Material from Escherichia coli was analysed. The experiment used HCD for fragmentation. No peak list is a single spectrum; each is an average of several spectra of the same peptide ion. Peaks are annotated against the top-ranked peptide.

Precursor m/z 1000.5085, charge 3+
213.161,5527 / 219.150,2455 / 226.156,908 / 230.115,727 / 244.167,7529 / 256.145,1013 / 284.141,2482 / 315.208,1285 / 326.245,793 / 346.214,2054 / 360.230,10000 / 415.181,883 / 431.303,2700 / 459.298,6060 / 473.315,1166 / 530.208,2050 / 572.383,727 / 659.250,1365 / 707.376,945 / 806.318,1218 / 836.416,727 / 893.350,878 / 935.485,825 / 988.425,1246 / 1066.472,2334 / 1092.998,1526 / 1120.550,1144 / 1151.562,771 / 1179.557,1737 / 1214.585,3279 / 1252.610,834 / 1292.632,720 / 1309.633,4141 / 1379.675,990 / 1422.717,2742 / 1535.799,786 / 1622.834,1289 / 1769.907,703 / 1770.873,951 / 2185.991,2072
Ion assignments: {"213.161": "b2", "226.156": "y2-18", "244.167": "y2", "256.145": "internal-PW-28", "284.141": "internal-PW", "346.214": "internal-VFV", "360.230": "b3", "415.181": "internal-PWM", "431.303": "a4", "459.298": "b4", "530.208": "internal-PWMD", "572.383": "b5", "659.250": "internal-PWMDE", "707.376": "y6", "806.318": "internal-PWMDEF", "836.416": "y7", "935.485": "y8", "1151.562": "y10", "1214.585": "y21^2+", "1252.610": "y11", "1309.633": "y12", "1422.717": "y13", "1535.799": "y14", "1622.834": "y15", "1769.907": "y16"}
Best match: IVFVIPWMDEFSIIGTTDVEYKGDPK
Match confidence: 99%
Mods: none
Chemical formula: C141H211N29O41S
Theoretical neutral mass: 2998.5038 Da
Intensity explained: 75%
Bonds covered: 15 of 25
Protein match: Aerobic glycerol-3-phosphate dehydrogenase (glpD, P13035)
Organism: Escherichia coli
Residues whose order the peaks leave open: I1-V2, P6-E10, T17-D18, Y21-D24, P25-K26